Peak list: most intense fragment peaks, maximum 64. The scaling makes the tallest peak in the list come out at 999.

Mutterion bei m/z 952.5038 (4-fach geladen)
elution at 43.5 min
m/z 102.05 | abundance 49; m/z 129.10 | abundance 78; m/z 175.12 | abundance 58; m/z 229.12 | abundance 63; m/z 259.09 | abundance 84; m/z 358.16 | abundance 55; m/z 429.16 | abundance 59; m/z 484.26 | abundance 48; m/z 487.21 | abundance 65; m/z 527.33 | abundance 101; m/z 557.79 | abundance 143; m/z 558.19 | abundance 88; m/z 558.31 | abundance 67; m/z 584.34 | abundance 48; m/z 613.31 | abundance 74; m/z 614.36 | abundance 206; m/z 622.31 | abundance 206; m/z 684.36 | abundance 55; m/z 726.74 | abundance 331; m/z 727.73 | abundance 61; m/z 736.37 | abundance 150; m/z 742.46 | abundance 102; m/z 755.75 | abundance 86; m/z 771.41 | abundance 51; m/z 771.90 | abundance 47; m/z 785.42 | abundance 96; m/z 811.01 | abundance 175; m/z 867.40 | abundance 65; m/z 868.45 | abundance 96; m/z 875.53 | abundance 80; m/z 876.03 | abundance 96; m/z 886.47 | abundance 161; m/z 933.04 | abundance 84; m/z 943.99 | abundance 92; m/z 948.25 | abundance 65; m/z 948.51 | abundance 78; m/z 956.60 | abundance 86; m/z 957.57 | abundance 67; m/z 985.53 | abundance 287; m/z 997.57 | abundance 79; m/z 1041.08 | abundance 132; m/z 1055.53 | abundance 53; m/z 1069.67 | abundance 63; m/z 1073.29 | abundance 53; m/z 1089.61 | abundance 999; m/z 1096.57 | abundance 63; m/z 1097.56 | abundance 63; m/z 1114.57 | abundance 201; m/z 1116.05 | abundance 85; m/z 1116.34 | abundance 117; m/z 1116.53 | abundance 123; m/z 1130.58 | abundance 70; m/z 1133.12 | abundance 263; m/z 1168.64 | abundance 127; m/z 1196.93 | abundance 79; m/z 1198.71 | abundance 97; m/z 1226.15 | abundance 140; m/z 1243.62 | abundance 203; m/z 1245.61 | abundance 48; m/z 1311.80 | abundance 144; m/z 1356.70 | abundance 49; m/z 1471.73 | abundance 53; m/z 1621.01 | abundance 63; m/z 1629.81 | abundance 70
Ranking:
* LLDRDATTVEELDASPSEDEPLVLELTLKSPAALR (0.99)
Mods: none
Theoretical neutral mass: 3805.9837 Da
Error: +0.6 ppm
Share of listed intensity explained: 80%
Backbone bonds with an ion: 23 of 34
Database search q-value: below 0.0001
Source protein: PDZ domain-containing protein (Amuc_2107, B2UPN8)
Residues: 1315-1349
Protein's organism: Akkermansia muciniphila
Order taken from the database: L1-A6, P21-V23, T27-L28, P31-L34
Interpreted peaks:
m/z 102.05 | abundance 49 | id Imm-E; m/z 129.10 | abundance 78 | id ?; m/z 175.12 | abundance 58 | id y1; m/z 229.12 | abundance 63 | id internal-LD; m/z 259.09 | abundance 84 | id internal-EE; m/z 358.16 | abundance 55 | id internal-VEE; m/z 429.16 | abundance 59 | id internal-PSED; m/z 484.26 | abundance 48 | id b9-H2O++; m/z 487.21 | abundance 65 | id internal-EELD; m/z 527.33 | abundance 101 | id y5; m/z 557.79 | abundance 143 | id b10++; m/z 558.19 | abundance 88 | id ?; m/z 558.31 | abundance 67 | id ?; m/z 584.34 | abundance 48 | id ?; m/z 613.31 | abundance 74 | id b11-H2O++; m/z 614.36 | abundance 206 | id y6; m/z 622.31 | abundance 206 | id b11++; m/z 684.36 | abundance 55 | id b6; m/z 726.74 | abundance 331 | id y20+++; m/z 727.73 | abundance 61 | id ?; m/z 736.37 | abundance 150 | id b13++; m/z 742.46 | abundance 102 | id y7; m/z 755.75 | abundance 86 | id y21+++; m/z 771.41 | abundance 51 | id ?; m/z 771.90 | abundance 47 | id ?; m/z 785.42 | abundance 96 | id b7; m/z 811.01 | abundance 175 | id y15++; m/z 867.40 | abundance 65 | id ?; m/z 868.45 | abundance 96 | id b8-H2O; m/z 875.53 | abundance 80 | id y16++; m/z 876.03 | abundance 96 | id y16++ 13C; m/z 886.47 | abundance 161 | id b8; m/z 933.04 | abundance 84 | id y17++; m/z 943.99 | abundance 92 | id ?; m/z 948.25 | abundance 65 | id precursor-NH3++++; m/z 948.51 | abundance 78 | id ?; m/z 956.60 | abundance 86 | id y9; m/z 957.57 | abundance 67 | id ?; m/z 985.53 | abundance 287 | id b9; m/z 997.57 | abundance 79 | id y18++; m/z 1041.08 | abundance 132 | id y19++; m/z 1055.53 | abundance 53 | id ?; m/z 1069.67 | abundance 63 | id y10; m/z 1073.29 | abundance 53 | id ?; m/z 1089.61 | abundance 999 | id y20++; m/z 1096.57 | abundance 63 | id b10-H2O; m/z 1097.56 | abundance 63 | id ?; m/z 1114.57 | abundance 201 | id b10; m/z 1116.05 | abundance 85 | id ?; m/z 1116.34 | abundance 117 | id ?; m/z 1116.53 | abundance 123 | id ?; m/z 1130.58 | abundance 70 | id ?; m/z 1133.12 | abundance 263 | id y21++; m/z 1168.64 | abundance 127 | id y22++; m/z 1196.93 | abundance 79 | id ?; m/z 1198.71 | abundance 97 | id y11; m/z 1226.15 | abundance 140 | id y23++; m/z 1243.62 | abundance 203 | id b11; m/z 1245.61 | abundance 48 | id ?; m/z 1311.80 | abundance 144 | id y12; m/z 1356.70 | abundance 49 | id b12; m/z 1471.73 | abundance 53 | id b13; m/z 1621.01 | abundance 63 | id y15; m/z 1629.81 | abundance 70 | id b15

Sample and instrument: The biological material was derived from Akkermansia muciniphila ATCC BAA-835. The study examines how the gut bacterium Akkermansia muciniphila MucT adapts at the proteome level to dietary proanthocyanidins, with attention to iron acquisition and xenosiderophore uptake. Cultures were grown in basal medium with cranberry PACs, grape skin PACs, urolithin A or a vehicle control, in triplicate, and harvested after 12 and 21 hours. Cleavage enzyme: trypsin. Fragmentation by HCD; spectra measured on Orbitrap Exploris 480.